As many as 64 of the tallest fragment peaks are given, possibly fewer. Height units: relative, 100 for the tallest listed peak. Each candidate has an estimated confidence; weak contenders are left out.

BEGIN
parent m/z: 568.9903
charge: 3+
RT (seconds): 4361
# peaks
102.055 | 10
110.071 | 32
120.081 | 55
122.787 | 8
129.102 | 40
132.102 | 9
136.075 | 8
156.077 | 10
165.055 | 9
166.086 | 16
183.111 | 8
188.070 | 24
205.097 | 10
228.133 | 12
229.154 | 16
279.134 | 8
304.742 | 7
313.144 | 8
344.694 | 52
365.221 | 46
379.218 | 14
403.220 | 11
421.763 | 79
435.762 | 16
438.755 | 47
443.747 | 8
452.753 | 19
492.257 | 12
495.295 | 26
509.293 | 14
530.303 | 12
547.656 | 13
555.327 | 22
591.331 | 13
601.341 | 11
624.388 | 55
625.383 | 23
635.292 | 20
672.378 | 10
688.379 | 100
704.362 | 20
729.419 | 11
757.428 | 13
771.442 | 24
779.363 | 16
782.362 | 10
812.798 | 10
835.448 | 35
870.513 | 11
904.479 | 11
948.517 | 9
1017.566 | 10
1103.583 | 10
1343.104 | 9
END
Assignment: SRSAKAGVIFPVGRM[Oxidation]L, 99%
Mods: oxidation on M15; Calculated monoisotopic mass: 1703.9505 Da; Precursor error: -0.8 ppm; Matched intensity: 37%; Organism: Homo sapiens; Neutral mass: 1703.949 Da; Peptide ends: one end was not made by the enzyme
Fragment ions:
m/z 120.08: imm(F)
m/z 132.10: y1
m/z 228.13: internal AGV
m/z 279.13: y2
m/z 344.69: y6 2+
m/z 379.22: b8 2+
m/z 435.76: b9 2+
m/z 492.26: y4
m/z 509.29: b10 2+
m/z 530.30: b5
m/z 547.66: prec-CH4SO 3+
m/z 591.33: y5
m/z 601.34: b6
m/z 688.38: y6
m/z 757.43: b8
m/z 835.45: y7
m/z 870.51: b9
m/z 1017.57: b10

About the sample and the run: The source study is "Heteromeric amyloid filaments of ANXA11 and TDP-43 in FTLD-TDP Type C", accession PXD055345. The sample was taken from Homo sapiens. Conditions of this sample: material: prefrontal cortex, sarkosyl-insoluble filament extract; clinical group: FTLD-TDP type C; extract: sarkosyl-insoluble, chymotrypsin digest; fraction: 5. Proteins were proteolysed with chymotrypsin. Instrument: Q Exactive Plus; fragmentation: HCD.